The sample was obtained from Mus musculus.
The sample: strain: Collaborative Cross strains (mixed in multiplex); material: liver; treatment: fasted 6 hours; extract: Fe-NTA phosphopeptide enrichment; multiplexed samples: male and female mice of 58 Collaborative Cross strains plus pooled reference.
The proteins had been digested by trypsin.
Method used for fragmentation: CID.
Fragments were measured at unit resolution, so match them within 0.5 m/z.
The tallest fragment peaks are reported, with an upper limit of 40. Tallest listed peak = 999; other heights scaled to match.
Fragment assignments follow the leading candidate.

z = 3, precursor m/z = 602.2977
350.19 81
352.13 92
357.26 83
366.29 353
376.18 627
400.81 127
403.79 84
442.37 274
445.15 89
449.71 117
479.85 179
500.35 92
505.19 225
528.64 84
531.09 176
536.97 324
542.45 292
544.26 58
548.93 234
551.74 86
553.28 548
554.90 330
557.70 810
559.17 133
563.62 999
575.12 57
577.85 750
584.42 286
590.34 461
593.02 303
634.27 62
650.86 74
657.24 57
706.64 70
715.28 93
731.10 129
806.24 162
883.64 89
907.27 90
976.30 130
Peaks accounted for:
| m/z | ion |
|---|---|
| 376.18 | y1 +K(tmt) |
| 505.19 | y2 +E |
| 634.27 | y3 +E |
| 731.10 | y4 +P |
| 366.29 | y4++ |
| 449.71 | y5++ +S(ph) |
| 500.35 | y6++ +T |
| 806.24 | b5 |
| 403.79 | b5++ |
| 907.27 | b6 +T |
| 650.86 | b9++ +S(ph)PE |
| 715.28 | b10++ +E |
| 400.81 | y5-H3PO4++ |
| 575.12 | y8-H3PO4++ |
| 445.15 | b6-H2O++ |
| 976.30 | b7-H3PO4 |
| 528.64 | b7-H2O++ |
Candidate: (tmt)-TLNM(ox)TTS(ph)PEEK(tmt)
Estimated probability: 98%
Theoretical neutral mass: 1803.8731 Da | Explained intensity: 28% | Bonds covered: 6 of 10 | Species: Mus musculus | Residues whose order the peaks leave open: T1-T5